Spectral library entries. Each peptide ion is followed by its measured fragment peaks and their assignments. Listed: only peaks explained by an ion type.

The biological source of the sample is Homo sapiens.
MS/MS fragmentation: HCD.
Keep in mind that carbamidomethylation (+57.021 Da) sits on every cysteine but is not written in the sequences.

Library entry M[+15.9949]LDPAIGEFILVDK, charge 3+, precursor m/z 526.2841
102.055(20) "E immonium" / 104.053(8) "M immonium" / 120.081(100) "F immonium" / 129.102(20) "y1-H2O" / 130.086(9) "y1-NH3" / 143.118(8) "internal IG-CO" / 147.113(19) "y1" / 157.134(9) "internal AI-CO"
159.076(9) "internal GE-CO" / 169.097(5) "internal PA" / 171.113(5) "internal IG" / 185.128(10) "internal AI" / 185.164(8) "internal LV-CO" / 187.071(21) "internal GE" / 197.128(7) "b2-CH4SO" / 199.181(7) "internal IL-CO"
213.159(5) "internal LV" / 227.176(6) "internal IL" / 233.131(7) "a2" / 233.165(14) "internal FI-CO" / 261.126(19) "b2" / 261.159(10) "internal FI" / 262.140(24) "y2" / 282.181(6) "internal PAI"
284.124(7) "internal DPA" / 334.138(5) "internal GEF" / 361.210(16) "y3" / 376.154(20) "b3" / 409.210(5) "b4-CH4SO" / 447.224(5) "internal IGEF" / 473.204(8) "b4" / 474.293(23) "y4"
544.243(35) "b5" / 587.378(14) "y5" / 657.329(13) "b6" / 714.342(6) "b7" / 734.445(22) "y6" / 843.396(8) "b8" / 863.476(4) "y7" / 920.507(20) "y8"
Assignment confidence: high

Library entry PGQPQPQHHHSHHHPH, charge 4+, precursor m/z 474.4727
101.071(10) "Q immonium" / 110.072(100) "H immonium" / 127.087(4) "a2" / 155.082(8) "b2" / 156.077(18) "y1" / 186.087(6) "internal GQ" / 198.124(5) "internal QP-CO" / 226.119(19) "internal QP"
235.119(21) "y2-H2O" / 247.131(5) "internal HH-CO" / 253.129(32) "y2" / 255.145(7) "a3" / 264.127(4) "y4++" / 275.125(15) "internal HH" / 283.140(31) "b3" / 372.177(3) "y3-H2O"
380.192(4) "b4" / 390.188(5) "y3" / 412.184(3) "internal HHH" / 444.702(3) "y7++" / 463.212(4) "y11+++" / 470.218(6) "precursor-NH3++++" / 508.251(6) "b5" / 513.231(4) "y8++"
527.246(4) "y4" / 538.251(15) "y13+++" / 581.761(9) "y9++" / 684.819(3) "b12++" / 685.312(5) "y11-H2O++" / 694.317(40) "y11++" / 749.834(3) "y12-NH3++" / 751.338(4) "y6"
753.349(4) "b13++" / 806.873(12) "y13++"
Assignment confidence: high

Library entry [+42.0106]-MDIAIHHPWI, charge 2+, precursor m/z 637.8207
104.053(37) "M immonium" / 110.072(39) "H immonium" / 146.064(66) "a1" / 159.092(20) "W immonium" / 174.059(95) "b1" / 201.124(65) "internal DI-CO" / 229.118(19) "internal DI" / 235.119(30) "internal HP"
247.130(19) "internal HH-CO" / 251.151(13) "internal IH" / 256.145(44) "internal PW-CO" / 275.125(78) "internal HH" / 284.140(69) "internal PW" / 289.085(97) "b2" / 300.156(17) "internal DIA" / 318.182(35) "y2"
322.188(37) "internal AIH" / 374.175(52) "a3" / 388.210(53) "internal IHH" / 402.170(100) "b3" / 415.234(69) "y3" / 437.241(12) "y7++" / 459.247(80) "internal AIHH" / 473.207(86) "b4"
493.782(12) "y8++" / 534.283(51) "y4-H2O" / 551.297(18) "y9++" / 552.293(33) "y4" / 586.290(15) "b5" / 689.352(39) "y5" / 723.350(45) "b6" / 802.435(28) "y6"
832.414(14) "a7" / 860.409(43) "b7" / 873.474(69) "y7" / 986.562(10) "y8" / 1101.585(22) "y9"
Assignment confidence: high

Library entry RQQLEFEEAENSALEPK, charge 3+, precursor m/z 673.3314
120.081(30) "F immonium" / 129.102(20) "y1-H2O" / 130.086(8) "y1-NH3" / 147.113(12) "y1" / 183.076(5) "internal EA-H2O" / 201.087(11) "internal EA" / 202.082(5) "internal NS" / 226.155(16) "y2-H2O"
243.134(6) "internal LE" / 244.165(100) "y2" / 249.124(13) "internal EF-CO" / 277.118(22) "internal EF" / 312.119(6) "internal EEA-H2O" / 330.128(6) "internal EEA" / 355.198(59) "y3-H2O" / 373.208(25) "y3"
406.161(14) "internal EFE" / 413.226(14) "b3" / 466.234(5) "b7++" / 486.293(15) "y4" / 498.315(6) "a4" / 526.311(24) "b4" / 530.755(8) "b8++" / 557.333(19) "y5"
566.283(5) "b9++" / 627.359(5) "a5" / 644.363(21) "y6" / 655.353(79) "b5" / 722.326(8) "b12-H2O++" / 731.332(8) "b12++" / 741.384(12) "y7-NH3" / 758.408(41) "y7"
802.421(39) "b6" / 869.436(5) "y8-H2O" / 870.427(11) "y8-NH3" / 887.447(37) "y8" / 931.462(36) "b7" / 940.472(5) "y9-H2O" / 941.458(6) "y9-NH3" / 958.485(23) "y9"
1060.505(24) "b8" / 1069.519(5) "y10-H2O" / 1087.525(13) "y10" / 1131.540(12) "b9" / 1260.583(7) "b10"
Assignment confidence: high